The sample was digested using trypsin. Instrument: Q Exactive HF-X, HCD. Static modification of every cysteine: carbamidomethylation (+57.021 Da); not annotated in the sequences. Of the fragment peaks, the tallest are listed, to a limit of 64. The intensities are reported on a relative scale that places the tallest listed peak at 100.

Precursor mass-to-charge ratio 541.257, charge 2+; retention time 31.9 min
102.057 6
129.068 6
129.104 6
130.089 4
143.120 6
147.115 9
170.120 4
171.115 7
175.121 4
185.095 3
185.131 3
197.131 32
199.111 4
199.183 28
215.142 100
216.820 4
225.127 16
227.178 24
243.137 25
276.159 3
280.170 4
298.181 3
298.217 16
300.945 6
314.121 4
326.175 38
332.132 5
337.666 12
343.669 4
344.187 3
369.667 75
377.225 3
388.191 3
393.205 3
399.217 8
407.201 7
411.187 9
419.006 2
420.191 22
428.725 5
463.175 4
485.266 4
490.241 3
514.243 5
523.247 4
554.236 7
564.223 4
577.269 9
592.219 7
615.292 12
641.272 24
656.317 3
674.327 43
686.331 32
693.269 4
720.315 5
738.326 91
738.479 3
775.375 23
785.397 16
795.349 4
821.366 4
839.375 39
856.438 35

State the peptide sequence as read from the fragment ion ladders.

A neutral mass of 1080.499 Da follows from the precursor at m/z 541.257 with charge 2+.

y ladder (C-terminus first), start = water + proton (19.018):
y1 147.115: +128.097 = K
y2 276.159: +129.044 = E
y3 407.201: +131.042 = M
y4 554.236: +147.035 = M(+15.99)
y5 641.272: +87.036 = S
y6 738.326: +97.054 = P
y7 839.375: +101.049 = T
Subtract the last y ion from the whole peptide (MH+): 242.13 = perhaps E + L/I, or K + N (order unknown)

The b ions, taken from the N-terminus, build up from a proton (1.007):
b2 243.137: +242.130 = perhaps E + L/I, or K + N (order unknown)
b3 344.187: +101.050 = T

These singly charged ions give only part of the sequence: [242.130]TPSM(+15.99)MEK.

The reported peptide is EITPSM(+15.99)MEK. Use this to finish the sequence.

EI weighs 242.127, for the gap of 242.130.
Peptide mass: 1080.483 Da (calculated).

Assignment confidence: 95%
Explained peaks: 102.057 a1 | 129.104 y1-H2O | 130.089 y1-NH3 | 147.115 y1 | 171.115 internal-TP-CO | 185.095 internal-PS | 199.111 internal-TP | 215.142 a2 | 225.127 b2-H2O | 243.137 b2 | 276.159 y2 | 314.121 internal-PSM(+15.99)-H2O | 326.175 b3-H2O | 332.132 internal-PSM(+15.99) | 337.666 y6-CH4SO(2+) | 344.187 b3 | 369.667 y6(2+) | 388.191 y7-CH4SO(2+) | 407.201 y3 | 411.187 y7-H2O(2+) | 420.191 y7(2+) | 463.175 internal-PSM(+15.99)M | 490.241 y4-CH4SO | 554.236 y4 | 577.269 y5-CH4SO | 592.219 internal-PSM(+15.99)ME | 641.272 y5 | 674.327 y6-CH4SO | 720.315 y6-H2O | 738.326 y6 | 775.375 y7-CH4SO | 821.366 y7-H2O | 839.375 y7